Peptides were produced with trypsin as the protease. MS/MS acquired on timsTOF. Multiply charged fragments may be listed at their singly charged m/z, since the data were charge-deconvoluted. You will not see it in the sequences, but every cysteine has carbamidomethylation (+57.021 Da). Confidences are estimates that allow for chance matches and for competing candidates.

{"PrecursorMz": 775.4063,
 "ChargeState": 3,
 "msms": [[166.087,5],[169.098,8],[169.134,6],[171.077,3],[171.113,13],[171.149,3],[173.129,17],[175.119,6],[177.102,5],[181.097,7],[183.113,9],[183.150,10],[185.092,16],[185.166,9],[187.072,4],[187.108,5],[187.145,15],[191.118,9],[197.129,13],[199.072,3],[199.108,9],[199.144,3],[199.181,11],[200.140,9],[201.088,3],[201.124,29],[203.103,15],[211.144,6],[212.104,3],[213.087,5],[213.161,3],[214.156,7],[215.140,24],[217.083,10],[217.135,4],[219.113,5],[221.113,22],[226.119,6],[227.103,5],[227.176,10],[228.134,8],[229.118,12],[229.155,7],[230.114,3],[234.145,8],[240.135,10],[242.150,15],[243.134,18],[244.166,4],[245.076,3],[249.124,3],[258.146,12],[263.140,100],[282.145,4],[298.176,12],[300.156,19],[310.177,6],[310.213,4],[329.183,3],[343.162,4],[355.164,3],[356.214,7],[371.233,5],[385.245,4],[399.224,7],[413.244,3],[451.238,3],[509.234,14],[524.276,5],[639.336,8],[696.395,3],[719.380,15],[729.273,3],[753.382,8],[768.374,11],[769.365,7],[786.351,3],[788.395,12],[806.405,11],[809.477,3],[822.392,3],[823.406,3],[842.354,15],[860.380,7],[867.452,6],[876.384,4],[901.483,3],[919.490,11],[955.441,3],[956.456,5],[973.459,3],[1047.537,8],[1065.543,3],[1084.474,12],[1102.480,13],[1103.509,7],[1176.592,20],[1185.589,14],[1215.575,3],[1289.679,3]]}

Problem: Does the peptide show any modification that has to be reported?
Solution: Nope.

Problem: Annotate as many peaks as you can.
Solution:
y1 166.087
y2 263.140
b4 509.234
b6 719.380
b7 806.405
b8 919.490
b9 1047.537
b9++ 524.276
b10 1176.592
b11 1289.679
b13++ 753.382
b7-H2O 788.395
b8-H2O 901.483
b8-H2O++ 451.238
int. PLS 298.176
int. SLQ 329.183

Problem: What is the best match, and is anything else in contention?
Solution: HLEEPLSLQELDTSSGVLLPF [very strong, 99%]

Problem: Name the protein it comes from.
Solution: Coronin-1A (Coro1a, O89053), residues 254 to 274.

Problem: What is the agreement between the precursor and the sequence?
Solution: Calculation gives m/z 775.4055, hence an error of +1.0 ppm.